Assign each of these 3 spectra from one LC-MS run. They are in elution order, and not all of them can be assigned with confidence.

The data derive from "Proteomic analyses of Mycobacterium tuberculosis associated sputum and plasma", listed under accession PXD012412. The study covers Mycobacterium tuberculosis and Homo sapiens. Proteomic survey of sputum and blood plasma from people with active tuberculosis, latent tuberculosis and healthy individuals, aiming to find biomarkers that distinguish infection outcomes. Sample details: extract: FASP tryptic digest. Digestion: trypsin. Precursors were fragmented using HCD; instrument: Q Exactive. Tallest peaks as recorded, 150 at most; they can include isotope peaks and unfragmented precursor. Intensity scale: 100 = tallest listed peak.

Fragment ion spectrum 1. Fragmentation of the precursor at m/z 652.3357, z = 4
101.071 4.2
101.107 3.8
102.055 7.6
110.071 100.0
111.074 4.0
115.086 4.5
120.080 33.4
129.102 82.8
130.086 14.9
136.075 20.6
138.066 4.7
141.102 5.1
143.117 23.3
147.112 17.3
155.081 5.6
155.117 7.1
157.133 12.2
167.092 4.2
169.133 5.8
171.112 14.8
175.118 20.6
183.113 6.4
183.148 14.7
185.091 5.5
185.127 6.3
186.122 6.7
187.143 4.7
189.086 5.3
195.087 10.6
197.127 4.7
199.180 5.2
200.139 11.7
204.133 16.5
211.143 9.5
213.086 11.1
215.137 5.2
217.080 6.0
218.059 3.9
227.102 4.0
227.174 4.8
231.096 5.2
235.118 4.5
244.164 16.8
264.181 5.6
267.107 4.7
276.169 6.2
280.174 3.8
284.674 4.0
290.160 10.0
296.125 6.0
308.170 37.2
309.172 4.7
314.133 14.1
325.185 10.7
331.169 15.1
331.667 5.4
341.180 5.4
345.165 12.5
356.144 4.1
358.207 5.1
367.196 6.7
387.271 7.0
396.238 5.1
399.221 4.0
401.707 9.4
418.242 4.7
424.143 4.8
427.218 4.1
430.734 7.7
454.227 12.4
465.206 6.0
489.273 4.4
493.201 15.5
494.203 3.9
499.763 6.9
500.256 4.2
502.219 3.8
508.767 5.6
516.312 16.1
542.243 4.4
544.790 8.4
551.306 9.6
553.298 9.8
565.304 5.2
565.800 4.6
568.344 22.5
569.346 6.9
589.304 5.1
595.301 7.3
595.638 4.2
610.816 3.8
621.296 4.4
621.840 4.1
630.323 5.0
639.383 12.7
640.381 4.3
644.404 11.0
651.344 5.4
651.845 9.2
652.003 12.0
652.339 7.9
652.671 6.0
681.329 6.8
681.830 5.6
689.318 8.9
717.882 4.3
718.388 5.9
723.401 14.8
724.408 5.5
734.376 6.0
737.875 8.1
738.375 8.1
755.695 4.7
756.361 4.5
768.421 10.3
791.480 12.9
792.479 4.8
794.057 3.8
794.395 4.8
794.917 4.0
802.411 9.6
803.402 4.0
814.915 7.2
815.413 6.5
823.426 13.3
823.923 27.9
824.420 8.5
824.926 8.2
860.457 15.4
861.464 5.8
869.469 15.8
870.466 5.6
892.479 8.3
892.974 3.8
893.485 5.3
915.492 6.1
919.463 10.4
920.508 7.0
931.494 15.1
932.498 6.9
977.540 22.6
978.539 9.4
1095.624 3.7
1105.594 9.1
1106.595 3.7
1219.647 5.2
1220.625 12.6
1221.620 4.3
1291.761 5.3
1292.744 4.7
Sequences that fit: {"KAAFKGDSGGPLLCN(deam)NVAHGIVSYGK selected as M+2": 0.40, "KAAFKGDSGGPLLCNN(deam)VAHGIVSYGK selected as M+2": 0.35, "KAAFKGDSGGPLLCNNVAHGIVSYGK selected as M+3": 0.15}
A deamidated peptide is hard to tell from a heavier isotope of the unmodified one.
Labelled peaks, assuming the first: imm H 110.071, y1-18 129.102, int VAH 308.170, imm F 120.080, imm Y 136.075, y1 147.112, y2 204.133, y8 860.457, y9 931.494, y1-17 130.086, y7 723.401, y4 454.227, b2 200.139, y6-17^2 325.185, b10 919.463, y5 553.298, y24^3 802.411, y8^2 430.734, y9 M+1 932.498, b11-18^2 499.763, y2-18 186.122, y3 367.196, b2-17 183.113, b7 718.388, y8 M+1 861.464, b11^2 508.767, y7 M+1 724.408, b12^2 565.304, y12^2 630.323, int VAH M+1 309.172, b4 418.242, b11-17^2 500.256, b13^2 621.840, imm H M+1 111.074, y15^2 794.917, a1 101.107

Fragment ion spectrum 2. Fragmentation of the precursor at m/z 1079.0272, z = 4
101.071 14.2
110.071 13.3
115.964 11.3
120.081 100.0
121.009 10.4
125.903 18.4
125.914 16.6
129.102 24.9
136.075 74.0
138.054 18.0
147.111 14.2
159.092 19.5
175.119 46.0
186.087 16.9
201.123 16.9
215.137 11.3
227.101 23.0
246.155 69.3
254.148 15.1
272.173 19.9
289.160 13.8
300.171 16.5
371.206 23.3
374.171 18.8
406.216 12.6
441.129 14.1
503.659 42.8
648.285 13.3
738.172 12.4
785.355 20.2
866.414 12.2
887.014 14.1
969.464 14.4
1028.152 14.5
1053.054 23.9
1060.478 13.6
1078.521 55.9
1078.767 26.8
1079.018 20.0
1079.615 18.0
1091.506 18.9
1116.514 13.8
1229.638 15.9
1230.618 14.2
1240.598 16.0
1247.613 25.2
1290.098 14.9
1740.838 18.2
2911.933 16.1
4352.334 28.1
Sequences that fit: {"LYGEKTYNFLPEFLVSTQKTYGADLASVDFQHASEDAR selected as M+2": 0.60}
Labelled peaks: imm F 120.081, imm Y 136.075, y2 246.155, precursor^4 1078.521, y1 175.119, precursor^4 M+1 1078.767, int PE 227.101, y7 785.355, precursor^4 M+2 1079.018, int PEF 374.171, b10 1229.638, y24-17^2 1290.098, y28^3 1028.152, b8 969.464, imm Q 101.071, b9 1116.514, y9 1060.478, y6 648.285, imm H 110.071, y16^2 866.414

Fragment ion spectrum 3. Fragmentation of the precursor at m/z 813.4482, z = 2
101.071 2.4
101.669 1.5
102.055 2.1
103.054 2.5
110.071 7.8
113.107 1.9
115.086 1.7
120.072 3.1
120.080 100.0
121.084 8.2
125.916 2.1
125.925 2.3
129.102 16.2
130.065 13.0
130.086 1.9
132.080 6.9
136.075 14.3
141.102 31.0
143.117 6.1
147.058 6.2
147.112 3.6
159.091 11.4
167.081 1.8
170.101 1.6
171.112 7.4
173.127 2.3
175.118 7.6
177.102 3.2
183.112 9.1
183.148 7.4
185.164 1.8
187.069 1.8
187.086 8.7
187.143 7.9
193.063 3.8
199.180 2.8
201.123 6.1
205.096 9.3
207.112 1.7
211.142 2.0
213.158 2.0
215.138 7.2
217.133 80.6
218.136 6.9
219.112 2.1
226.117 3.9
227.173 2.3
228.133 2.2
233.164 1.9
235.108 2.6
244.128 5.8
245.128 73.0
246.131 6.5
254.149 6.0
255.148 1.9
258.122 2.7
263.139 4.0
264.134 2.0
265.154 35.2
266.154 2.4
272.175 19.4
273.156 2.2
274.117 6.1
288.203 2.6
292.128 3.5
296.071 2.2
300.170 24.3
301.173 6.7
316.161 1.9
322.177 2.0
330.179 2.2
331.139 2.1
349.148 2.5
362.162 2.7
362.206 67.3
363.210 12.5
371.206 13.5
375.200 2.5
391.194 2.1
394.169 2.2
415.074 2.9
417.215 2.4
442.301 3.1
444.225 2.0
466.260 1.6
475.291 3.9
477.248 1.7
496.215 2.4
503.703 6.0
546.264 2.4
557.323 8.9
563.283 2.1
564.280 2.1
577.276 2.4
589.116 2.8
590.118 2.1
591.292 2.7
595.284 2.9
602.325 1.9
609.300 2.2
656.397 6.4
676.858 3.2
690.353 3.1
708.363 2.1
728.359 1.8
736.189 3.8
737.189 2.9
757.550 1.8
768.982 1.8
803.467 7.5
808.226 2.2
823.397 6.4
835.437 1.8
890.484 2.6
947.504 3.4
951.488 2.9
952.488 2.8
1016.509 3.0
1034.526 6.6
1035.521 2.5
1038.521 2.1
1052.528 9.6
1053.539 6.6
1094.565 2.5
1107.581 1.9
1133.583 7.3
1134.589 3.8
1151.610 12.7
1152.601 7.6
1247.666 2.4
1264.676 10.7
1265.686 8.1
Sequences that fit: {"IGFGSFVDKTVLPFV": 0.99}
Labelled peaks: imm F 120.080, y3 362.206, y2 265.154, b3-18 300.170, b11 1151.610, y3 M+1 363.210, b12 1264.676, b10 1052.528, imm F M+1 121.084, b12 M+1 1265.686, b2 171.112, b11-18 1133.583, b3-18 M+1 301.173, b10 M+1 1053.539, b10-18 1034.526, b8 823.397, int FGS-18 274.117, a2 143.117, y4 475.291, b11-18 M+1 1134.589, int FGS 292.128, int KTVL 442.301, b7-18 690.353, b9 951.488, b9 M+1 952.488, b6-18 591.292, int GFGS 349.148, b10-18 M+1 1035.521, b4 375.200, y2 M+1 266.154, b12-17 1247.666, b6 609.300, int GSFV 391.194, b7 708.363, b5-18 444.225